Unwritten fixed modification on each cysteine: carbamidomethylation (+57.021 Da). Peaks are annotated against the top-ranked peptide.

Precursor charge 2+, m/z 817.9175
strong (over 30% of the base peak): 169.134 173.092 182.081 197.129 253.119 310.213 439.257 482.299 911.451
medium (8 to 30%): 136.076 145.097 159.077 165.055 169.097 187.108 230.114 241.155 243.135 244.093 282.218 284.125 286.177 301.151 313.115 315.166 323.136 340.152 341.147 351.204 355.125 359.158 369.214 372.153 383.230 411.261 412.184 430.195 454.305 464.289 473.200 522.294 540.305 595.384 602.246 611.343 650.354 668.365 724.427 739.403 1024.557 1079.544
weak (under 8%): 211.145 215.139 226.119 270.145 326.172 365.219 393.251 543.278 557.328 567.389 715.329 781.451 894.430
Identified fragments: 182.08 [y1 +Y], 253.12 [y2 +A], 340.15 [y3 +S], 173.09 [b2 +TA], 286.18 [b3 +L], 383.23 [b4 +P], 482.30 [b5 +V], 595.38 [b6 +I], 724.43 [b7 +E], 365.22 [b4-H2O], 464.29 [b5-H2O], 145.10 [a2], 454.31 [a5], 567.39 [a6], 244.09 [internal-AGD], 301.15 [internal-TQA], 310.21 [internal-LPV], 341.15 [internal-ETQ-H2O], 359.16 [internal-ETQ], 372.15 [internal-QAGD], 430.20 [internal-ETQA], 439.26 [internal-PVIE], 540.31 [internal-PVIET], 668.37 [internal-PVIETQ], 136.08 [imm. Y]
Sequences that fit:
1. TALPVIETQAGDVSAY	99%
Chemical formula: C72H115N17O26 | Calculated mass: 1633.8199 Da | Cleavages seen: 9 of 15 | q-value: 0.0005 | Neutral mass: 1633.820 Da | Stretches of unproven order: T1-A2, T8-V13

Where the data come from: Source species: Caenorhabditis elegans. Sample conditions: strain: syp-4::ha(ie29); gfp::cosa-1(meIs8); genotype: HA-tagged SYP-4, GFP-tagged COSA-1; material: meiotic nuclei from germline; time: young adult (48 hours after L1); medium: peptone-enriched nematode growth medium with E. coli OP50; treatment: bait: anti-HA antibody (SYP-4::HA); extract: anti-HA immunoprecipitation, in-gel digestion. Protease for the digest: chymotrypsin.